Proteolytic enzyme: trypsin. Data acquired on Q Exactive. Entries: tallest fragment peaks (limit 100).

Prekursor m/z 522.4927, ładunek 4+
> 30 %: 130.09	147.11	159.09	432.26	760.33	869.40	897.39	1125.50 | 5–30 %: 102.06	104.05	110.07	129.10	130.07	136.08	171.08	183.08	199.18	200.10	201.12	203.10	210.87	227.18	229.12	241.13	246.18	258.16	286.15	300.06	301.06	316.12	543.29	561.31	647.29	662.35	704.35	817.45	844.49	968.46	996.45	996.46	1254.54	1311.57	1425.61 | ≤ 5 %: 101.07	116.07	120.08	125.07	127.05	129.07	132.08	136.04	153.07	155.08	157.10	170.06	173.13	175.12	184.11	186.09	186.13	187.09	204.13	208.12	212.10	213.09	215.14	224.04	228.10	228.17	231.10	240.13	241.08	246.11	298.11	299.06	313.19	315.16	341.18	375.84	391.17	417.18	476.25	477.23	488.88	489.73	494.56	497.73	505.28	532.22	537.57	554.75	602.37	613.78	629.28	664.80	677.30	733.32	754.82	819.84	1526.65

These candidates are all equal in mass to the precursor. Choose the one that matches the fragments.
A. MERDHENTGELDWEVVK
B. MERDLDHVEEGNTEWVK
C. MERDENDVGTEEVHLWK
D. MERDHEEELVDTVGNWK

Result: B, MERDLDHVEEGNTEWVK. In terms of matched b and y ions, the counts are 4 for A, 15 for B, 2 for C and 2 for D.

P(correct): 0.99
Peak annotations: 147.11 = y1, 246.18 = y2, 432.26 = y3, 561.31 = y4, 662.35 = y5, 532.22 = b4, 760.33 = b6, 897.39 = b7, 996.46 = b8, 1125.50 = b9, 375.84 = b9+++, 1254.54 = b10, 1311.57 = b11, 1425.61 = b12, 1526.65 = b13, 129.10 = y1-H2O, 130.09 = y1-NH3, 228.17 = y2-H2O, 208.12 = y3-NH3++, 543.29 = y4-H2O, 489.73 = b8-H2O++, 647.29 = b11-H2O++, 754.82 = b13-H2O++, 819.84 = b14-NH3++, 869.40 = a7, 968.46 = a8, 201.12 = internal DL-CO, 203.10 = internal TE-CO, 213.09 = internal TE-H2O, 229.12 = internal DL, 231.10 = internal TE, 258.16 = internal WV-CO, 286.15 = internal WV, 417.18 = internal TEW, 102.06 = immonium E, 104.05 = immonium M, 110.07 = immonium H, 159.09 = immonium W